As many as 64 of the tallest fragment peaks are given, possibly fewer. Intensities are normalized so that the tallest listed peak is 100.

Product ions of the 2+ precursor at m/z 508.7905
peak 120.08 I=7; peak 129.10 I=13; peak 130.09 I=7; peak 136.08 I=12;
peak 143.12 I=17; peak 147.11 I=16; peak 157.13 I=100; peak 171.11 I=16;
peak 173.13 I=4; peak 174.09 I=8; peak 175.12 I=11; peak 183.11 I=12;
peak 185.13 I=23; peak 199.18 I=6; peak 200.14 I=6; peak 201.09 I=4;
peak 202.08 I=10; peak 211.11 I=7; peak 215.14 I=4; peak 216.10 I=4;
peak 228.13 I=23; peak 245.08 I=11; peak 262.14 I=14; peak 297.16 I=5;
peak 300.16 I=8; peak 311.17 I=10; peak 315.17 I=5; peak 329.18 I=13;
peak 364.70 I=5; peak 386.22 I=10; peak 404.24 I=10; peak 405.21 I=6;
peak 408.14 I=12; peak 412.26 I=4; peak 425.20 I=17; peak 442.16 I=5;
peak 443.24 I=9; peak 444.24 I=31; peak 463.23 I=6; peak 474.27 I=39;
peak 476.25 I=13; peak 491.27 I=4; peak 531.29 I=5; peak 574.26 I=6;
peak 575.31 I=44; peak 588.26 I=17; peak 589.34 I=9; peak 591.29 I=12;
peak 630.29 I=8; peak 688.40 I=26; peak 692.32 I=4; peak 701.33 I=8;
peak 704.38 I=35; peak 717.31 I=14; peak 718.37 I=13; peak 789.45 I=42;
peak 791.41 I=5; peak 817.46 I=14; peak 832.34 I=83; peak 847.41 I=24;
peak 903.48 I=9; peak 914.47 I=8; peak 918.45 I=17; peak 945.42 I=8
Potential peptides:
#1 LNTLTPTTR - 99%
Theoretical neutral mass: 1015.5662 Da | Error: +0.2 ppm | Intensity explained: 25% | Neutral mass: 1015.566 Da | Order not shown by the fragments: L1-N2, P6-T8
Ion assignments: y1 = 175.12, y4 = 474.27, y5 = 575.31, y6 = 688.40, y7 = 789.45, b2 = 228.13, b3 = 329.18, y7-H2O²⁺ = 386.22, y8-H2O²⁺ = 443.24, b2-NH3 = 211.11, b3-H2O = 311.17, a2 = 200.14
Another precursor seems to contribute: ALDEYYDK (2+, m/z 508.73): y1 = 147.11, b2 = 185.13, y2 = 262.14, b3 = 300.16, y3 = 425.20, y4 = 588.26, y5 = 717.31, y6 = 832.34, y7 = 945.42

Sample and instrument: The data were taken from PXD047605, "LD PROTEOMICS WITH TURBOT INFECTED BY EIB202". This sample is of Scophthalmus maximus origin. Sample conditions: material: liver lipid droplets; time: 48 hours post-injection; treatment: PBS injection (control). The digesting enzyme was trypsin. The measurements used Q Exactive HF as the mass spectrometer and HCD for fragmentation.